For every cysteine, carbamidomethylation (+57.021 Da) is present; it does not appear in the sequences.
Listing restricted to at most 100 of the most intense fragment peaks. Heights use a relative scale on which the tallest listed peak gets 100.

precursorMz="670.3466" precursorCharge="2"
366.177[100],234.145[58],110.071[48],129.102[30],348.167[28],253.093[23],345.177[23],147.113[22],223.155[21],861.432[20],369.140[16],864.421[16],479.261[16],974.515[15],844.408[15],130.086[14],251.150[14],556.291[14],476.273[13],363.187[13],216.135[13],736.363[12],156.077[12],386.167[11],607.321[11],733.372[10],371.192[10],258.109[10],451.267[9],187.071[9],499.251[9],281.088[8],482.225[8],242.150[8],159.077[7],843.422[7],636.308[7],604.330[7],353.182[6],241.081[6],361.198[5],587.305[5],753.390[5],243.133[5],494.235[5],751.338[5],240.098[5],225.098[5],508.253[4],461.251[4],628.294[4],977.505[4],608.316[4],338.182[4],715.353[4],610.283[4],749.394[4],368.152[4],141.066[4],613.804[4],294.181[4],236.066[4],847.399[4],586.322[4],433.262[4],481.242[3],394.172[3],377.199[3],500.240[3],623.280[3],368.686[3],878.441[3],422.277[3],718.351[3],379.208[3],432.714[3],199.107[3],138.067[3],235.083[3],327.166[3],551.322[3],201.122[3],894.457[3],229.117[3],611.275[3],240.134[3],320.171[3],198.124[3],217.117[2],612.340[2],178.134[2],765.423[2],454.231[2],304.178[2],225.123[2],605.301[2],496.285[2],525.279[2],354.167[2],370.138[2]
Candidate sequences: {"LDHIQEQLESK": 0.99}
Modified residues: none | Molecular formula: C57H94N16O21 | Matched intensity: 78% | Measured neutral mass: 1338.679 Da
Fragment annotation:
m/z 110.071: Imm-H
m/z 129.102: y1-H2O
m/z 130.086: y1-NH3
m/z 147.113: y1
m/z 201.122: a2
m/z 216.135: y2-H2O
m/z 217.117: y2-NH3
m/z 223.155: internal HI-CO
m/z 225.098: internal DH-CO
m/z 225.123: internal LE-H2O
m/z 229.117: b2
m/z 234.145: y2
m/z 240.098: internal QE-H2O
m/z 242.150: internal IQ
m/z 243.133: internal LE
m/z 251.150: internal HI
m/z 253.093: internal DH
m/z 258.109: internal QE
m/z 338.182: a3
m/z 345.177: y3-H2O
m/z 348.167: b3-H2O
m/z 353.182: internal IQE-H2O
m/z 363.187: y3
m/z 366.177: b3
m/z 368.686: b6²⁺
m/z 371.192: internal IQE
m/z 379.208: internal HIQ
m/z 386.167: internal QEQ
m/z 432.714: b7²⁺
m/z 451.267: a4
m/z 461.251: b4-H2O
m/z 476.273: y4
m/z 479.261: b4
m/z 494.235: internal DHIQ
m/z 499.251: internal IQEQ
m/z 508.253: internal HIQE
m/z 556.291: y9²⁺
m/z 586.322: y5-H2O
m/z 587.305: y5-NH3
m/z 604.330: y5
m/z 607.321: b5
m/z 613.804: y10²⁺
m/z 718.351: b6-H2O
m/z 733.372: y6
m/z 736.363: b6
m/z 843.422: y7-H2O
m/z 844.408: y7-NH3
m/z 847.399: b7-NH3
m/z 861.432: y7
m/z 864.421: b7
m/z 974.515: y8
m/z 977.505: b8

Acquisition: Sample conditions: run type: standard. The technique used to fragment the peptides was HCD. Origin: chemical peptide synthesis.